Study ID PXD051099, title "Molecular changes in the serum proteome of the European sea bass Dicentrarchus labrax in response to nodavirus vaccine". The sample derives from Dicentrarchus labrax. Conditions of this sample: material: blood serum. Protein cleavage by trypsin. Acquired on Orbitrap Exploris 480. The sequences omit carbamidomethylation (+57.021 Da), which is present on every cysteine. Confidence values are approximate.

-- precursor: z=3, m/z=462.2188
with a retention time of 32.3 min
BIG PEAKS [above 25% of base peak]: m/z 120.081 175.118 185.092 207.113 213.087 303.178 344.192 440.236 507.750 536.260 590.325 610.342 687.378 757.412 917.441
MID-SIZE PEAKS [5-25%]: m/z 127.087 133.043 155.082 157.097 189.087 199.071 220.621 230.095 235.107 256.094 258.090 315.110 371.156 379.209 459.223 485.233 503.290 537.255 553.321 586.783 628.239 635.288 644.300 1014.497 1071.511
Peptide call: PDTGPCFGLHQR
Certainty: secure, 99%
PTMs: only the fixed ones
Elemental formula: C59H89N19O18S
Calculated monoisotopic mass: 1383.6354 Da
Share of listed intensity explained: 65%
Bond coverage: 11 of 11
Protein match: Protein AMBP (LOC127370529, A0A8P4GKL5)
Residues: 241-252
Specificity: one end was not made by the enzyme
Stretches of unproven order: none
Peak identities: 175.12 y1; 303.18 y2; 440.24 y3; 220.62 y3²⁺; 553.32 y4; 610.34 y5; 757.41 y6; 379.21 y6²⁺; 917.44 y7; 459.22 y7²⁺; 1014.50 y8; 507.75 y8²⁺; 1071.51 y9; 536.26 y9²⁺; 586.78 y10²⁺; 644.30 y11²⁺; 213.09 b2; 371.16 b4; 628.24 b6; 635.29 y11-H2O²⁺; 185.09 a2; 127.09 GP-CO internal; 155.08 GP internal; 230.10 PC-CO internal; 258.09 PC internal; 315.11 GPC internal; 120.08 Imm-F; 133.04 Imm-C(cam)